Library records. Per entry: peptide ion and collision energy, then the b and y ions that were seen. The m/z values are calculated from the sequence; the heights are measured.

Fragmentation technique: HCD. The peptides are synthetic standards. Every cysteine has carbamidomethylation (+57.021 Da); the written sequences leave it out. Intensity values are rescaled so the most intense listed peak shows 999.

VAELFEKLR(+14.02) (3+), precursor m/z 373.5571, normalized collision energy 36
171.113   110 "b2"
189.135   639 "y1"
302.219   240 "y2"
353.716   240 "y5++"
410.258   70 "y6++"
430.314   639 "y3"
465.768   50 "b8++"
559.356   909 "y4"
706.425   999 "y5"
819.509   330 "y6"
948.551   20 "y7"

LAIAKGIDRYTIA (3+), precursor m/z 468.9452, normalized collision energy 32
185.128   969 "b2"
203.139   130 "y2"
298.213   200 "b3"
369.250   70 "b4"
469.793   130 "b9++"
518.793   519 "y9++"
551.324   30 "b10++"
554.311   330 "y10++"
601.848   320 "b11++"
610.854   310 "y11++"
623.351   120 "y5"
646.372   549 "y12++"
658.390   30 "b12++"
738.378   180 "y6"
851.462   130 "y7"
908.484   999 "y8"
1036.579   260 "y9"
1107.616   230 "y10"
1202.689   20 "b11"

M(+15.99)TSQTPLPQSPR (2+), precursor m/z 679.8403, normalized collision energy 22
249.090   250 "b2"
272.172   110 "y2"
336.122   50 "b3"
359.204   130 "y3"
397.730   10 "y7++"
464.181   130 "b4"
487.262   20 "y4"
555.799   30 "y10++"
565.229   440 "b5"
584.315   669 "y5"
697.399   30 "y6"
775.365   240 "b7"
794.452   999 "y7"
895.500   260 "y8"
1000.477   50 "b9"
1023.558   150 "y9"
1087.509   40 "b10"
1110.590   160 "y10"
1211.638   10 "y11"

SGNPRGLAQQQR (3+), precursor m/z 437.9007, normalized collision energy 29
145.061   130 "b2"
175.119   60 "y1"
259.104   30 "b3"
280.151   10 "y4++"
303.178   60 "y2"
315.670   10 "y5++"
341.685   10 "b7++"
377.204   10 "b8++"
431.236   180 "y3"
478.773   20 "y8++"
527.299   999 "y9++"
559.295   140 "y4"
569.279   20 "b6"
584.321   410 "y10++"
612.831   410 "y11++"
630.332   100 "y5"
682.363   60 "b7"
753.400   70 "b8"
800.437   50 "y7"
881.459   10 "b9"

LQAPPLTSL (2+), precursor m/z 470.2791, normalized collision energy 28
132.102   500 "y1"
219.134   999 "y2"
242.150   450 "b2"
313.187   100 "b3"
320.182   180 "y3"
410.240   90 "b4"
507.293   220 "b5"
530.318   50 "y5"
620.377   340 "b6"
627.371   170 "y6"
721.424   360 "b7"
808.456   160 "b8"
826.467   60 "y8"

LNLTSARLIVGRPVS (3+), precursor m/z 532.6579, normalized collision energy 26
106.050   10 "y1"
228.134   390 "b2"
307.685   20 "y6++"
341.218   60 "b3"
378.722   10 "b7++"
435.264   20 "b8++"
442.266   10 "b4"
491.806   20 "b9++"
498.819   10 "y9++"
515.294   80 "y5"
534.338   60 "y10++"
577.854   450 "y11++"
614.362   150 "y6"
628.378   729 "y12++"
684.920   999 "y13++"
727.446   10 "y7"
741.941   420 "y14++"
869.520   20 "b8"

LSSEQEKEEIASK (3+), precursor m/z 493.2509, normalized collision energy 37
147.113   519 "y1"
201.123   240 "b2"
234.145   999 "y2"
305.182   659 "y3"
402.727   40 "y7++"
418.266   280 "y4"
467.248   20 "y8++"
530.743   10 "b9++"
531.277   80 "y9++"
545.257   60 "b5"
547.309   210 "y5"
587.285   130 "b10++"
595.799   120 "y10++"
639.315   400 "y11++"
676.351   390 "y6"
682.831   559 "y12++"
804.446   340 "y7"
933.489   250 "y8"
1060.479   80 "b9"
1061.547   120 "y9"
1173.563   20 "b10"
1190.590   40 "y10"

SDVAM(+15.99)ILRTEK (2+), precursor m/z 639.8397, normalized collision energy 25
147.113   333 "y1"
302.135   333 "b3"
373.172   111 "b4"
377.203   111 "y3"
489.276   333 "y8++"
520.207   111 "b5"
533.304   222 "y4"
538.810   999 "y9++"
646.388   222 "y5"
759.472   222 "y6"
906.508   222 "y7"
977.545   222 "y8"
1132.567   222 "b10"

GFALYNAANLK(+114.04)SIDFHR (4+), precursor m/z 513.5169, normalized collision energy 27
175.119   100 "y1"
205.097   579 "b2"
230.127   40 "y3++"
276.134   390 "b3"
287.640   30 "y4++"
312.178   90 "y2"
344.182   20 "y5++"
377.209   20 "y8+++"
387.698   30 "y6++"
389.218   40 "b4"
415.223   20 "y9+++"
459.246   160 "y3"
500.595   30 "y12+++"
508.767   170 "y7++"
554.950   180 "y13+++"
565.309   150 "y8++"
574.273   280 "y4"
592.644   60 "y14+++"
616.323   30 "y15+++"
622.331   380 "y9++"
657.849   490 "y10++"
666.325   30 "b6"
687.357   110 "y5"
693.368   679 "y11++"
737.362   50 "b7"
750.389   979 "y12++"
774.389   400 "y6"
831.921   999 "y13++"
888.463   40 "y14++"
1016.527   140 "y7"
1129.611   30 "y8"
1243.654   50 "y9"

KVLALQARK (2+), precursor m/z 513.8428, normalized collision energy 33
147.113   181 "y1"
228.171   117 "b2"
341.255   53 "b3"
400.261   159 "y7++"
449.795   159 "y8++"
502.310   128 "y4"
615.394   202 "y5"
686.431   531 "y6"
799.515   999 "y7"
898.583   404 "y8"

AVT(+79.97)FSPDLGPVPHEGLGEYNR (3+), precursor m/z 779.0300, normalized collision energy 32
171.113   140 "b2"
175.119   70 "y1"
289.162   10 "y2"
352.127   200 "b3"
452.225   80 "y3"
499.195   20 "b4"
537.752   100 "y9++"
581.268   10 "y4"
586.278   609 "y10++"
635.812   10 "y11++"
638.289   110 "y5"
684.339   120 "y12++"
712.849   270 "y13++"
751.373   40 "y6"
769.392   360 "y14++"
808.395   280 "y7"
826.905   140 "y15++"
875.431   999 "y16++"
918.947   440 "y17++"
937.437   210 "y8"
992.482   100 "y18++"
1074.496   110 "y9"
1171.549   779 "y10"
1270.617   30 "y11"
1367.670   90 "y12"
1424.692   120 "y13"
1537.776   20 "y14"

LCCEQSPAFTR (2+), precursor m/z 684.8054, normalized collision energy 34
175.119   220 "y1"
274.122   380 "b2"
276.167   160 "y2"
296.166   30 "y5++"
423.235   110 "y3"
434.153   80 "b3"
494.272   70 "y4"
548.248   10 "y9++"
563.195   30 "b4"
591.325   799 "y5"
628.263   30 "y10++"
678.357   739 "y6"
806.416   559 "y7"
935.458   539 "y8"
1095.489   999 "y9"
1255.519   70 "y10"

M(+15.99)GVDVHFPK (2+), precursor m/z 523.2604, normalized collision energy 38
147.113   360 "y1"
205.064   260 "b2"
244.166   999 "y2"
304.133   180 "b3"
314.184   20 "y5++"
328.147   30 "b6++"
371.698   30 "y6++"
391.234   310 "y3"
419.159   130 "b4"
421.232   20 "y7++"
449.743   20 "y8++"
518.228   130 "b5"
528.293   120 "y4"
742.388   250 "y6"
802.355   20 "b7"
841.457   30 "y7"
898.478   70 "y8"

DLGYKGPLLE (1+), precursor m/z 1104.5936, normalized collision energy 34
148.060   10 "y1"
229.118   320 "b2"
261.145   140 "y2"
286.140   999 "b3"
374.229   10 "y3"
449.203   220 "b4"
471.281   160 "y4"
528.303   140 "y5"
577.298   70 "b5"
634.320   420 "b6"
656.398   440 "y6"
731.372   40 "b7"
819.461   60 "y7"
844.456   80 "b8"
876.483   70 "y8"
957.540   110 "b9"
989.567   50 "y9"